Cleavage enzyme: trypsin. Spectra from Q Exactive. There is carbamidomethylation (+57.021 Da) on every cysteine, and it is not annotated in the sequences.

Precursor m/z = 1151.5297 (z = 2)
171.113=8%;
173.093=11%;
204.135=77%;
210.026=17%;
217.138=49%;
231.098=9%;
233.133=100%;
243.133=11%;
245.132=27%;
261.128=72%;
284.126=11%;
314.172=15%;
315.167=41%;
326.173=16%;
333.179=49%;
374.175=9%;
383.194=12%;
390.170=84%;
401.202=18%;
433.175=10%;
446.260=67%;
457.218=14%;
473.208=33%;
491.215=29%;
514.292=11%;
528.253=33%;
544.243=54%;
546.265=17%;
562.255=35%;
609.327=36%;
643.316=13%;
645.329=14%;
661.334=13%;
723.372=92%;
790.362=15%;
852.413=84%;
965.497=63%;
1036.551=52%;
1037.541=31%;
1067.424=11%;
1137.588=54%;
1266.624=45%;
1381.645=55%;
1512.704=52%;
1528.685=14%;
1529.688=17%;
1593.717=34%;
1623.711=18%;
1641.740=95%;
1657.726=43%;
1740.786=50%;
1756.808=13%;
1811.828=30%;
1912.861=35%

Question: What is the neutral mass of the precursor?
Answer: The calculation (m/z − 1.00728) × 2 returns 2301.045 Da.

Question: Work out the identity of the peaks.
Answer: 233.13 a2, 1641.74 y14, 723.37 y6, 852.41 y7, 390.17 b3, 204.14 y2, 261.13 b2, 446.26 y4, 965.50 y8, 1381.65 y12, 1137.59 y10, 544.24 b5-H2O, 1036.55 y9, 1512.70 y13, 1740.79 y15, 333.18 y3, 1266.62 y11, 315.17 y3-H2O, 609.33 y5, 562.26 b5, 1912.86 y17, 473.21 b4-H2O, 1811.83 y16, 491.22 b4, 1623.71 y14-H2O, 401.20 internal ETAV, 326.17 b3-CH4SO, 314.17 internal ALE, 790.36 b7, 661.33 b6, 643.32 b6-H2O, 173.09 internal TA, 243.13 internal IE, 231.10 internal ET, 171.11 internal AV

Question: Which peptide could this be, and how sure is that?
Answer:
- M(ox)IETAVEMDETALENYLEGK (confidence 0.99)

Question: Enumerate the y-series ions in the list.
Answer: y2, y3, y4, y5, y6, y7, y8, y9, y10, y11, y12, y13, y14, y15, y16 and y17.